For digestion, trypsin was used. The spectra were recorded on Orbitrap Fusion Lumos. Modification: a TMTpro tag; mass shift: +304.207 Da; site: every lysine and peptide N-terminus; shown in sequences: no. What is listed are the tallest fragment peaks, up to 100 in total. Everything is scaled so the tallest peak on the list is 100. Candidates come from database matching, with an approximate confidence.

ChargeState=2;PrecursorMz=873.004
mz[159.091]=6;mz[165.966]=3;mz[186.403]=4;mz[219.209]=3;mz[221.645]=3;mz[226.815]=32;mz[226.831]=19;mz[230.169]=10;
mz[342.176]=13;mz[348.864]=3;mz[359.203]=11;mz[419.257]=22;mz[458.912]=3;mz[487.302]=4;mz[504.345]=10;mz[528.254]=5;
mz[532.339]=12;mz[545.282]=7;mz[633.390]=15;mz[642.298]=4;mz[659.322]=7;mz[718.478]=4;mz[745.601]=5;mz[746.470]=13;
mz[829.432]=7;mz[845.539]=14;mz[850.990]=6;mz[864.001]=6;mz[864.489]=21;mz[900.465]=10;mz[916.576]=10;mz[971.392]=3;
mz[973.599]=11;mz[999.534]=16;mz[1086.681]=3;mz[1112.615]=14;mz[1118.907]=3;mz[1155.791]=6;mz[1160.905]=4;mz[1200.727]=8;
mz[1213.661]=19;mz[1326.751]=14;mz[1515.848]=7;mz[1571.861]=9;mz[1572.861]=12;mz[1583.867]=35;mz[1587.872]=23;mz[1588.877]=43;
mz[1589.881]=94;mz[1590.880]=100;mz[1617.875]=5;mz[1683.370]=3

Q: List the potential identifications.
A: NLTLVAGINWPSR
Confidence: almost certain
Also possible: -

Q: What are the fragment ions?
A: y3 (359.203) | y4 (545.282) | y5 (659.322) | y7 (829.432) | y8 (900.465) | y9 (999.534) | y10 (1112.615) | y11 (1213.661) | y12 (1326.751) | b1 (419.257) | b2 (532.339) | b3 (633.390) | b4 (746.470) | b5 (845.539) | b6 (916.576) | b7 (973.599) | b8 (1086.681) | b9 (1200.727) | y3-NH3 (342.176) | y4-NH3 (528.254) | y5-NH3 (642.298) | a2 (504.345) | a4 (718.478) | parent-H2O++ (864.001) | parent-NH3++ (864.489) | immonium W (159.091)

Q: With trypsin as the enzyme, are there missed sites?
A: No site was missed.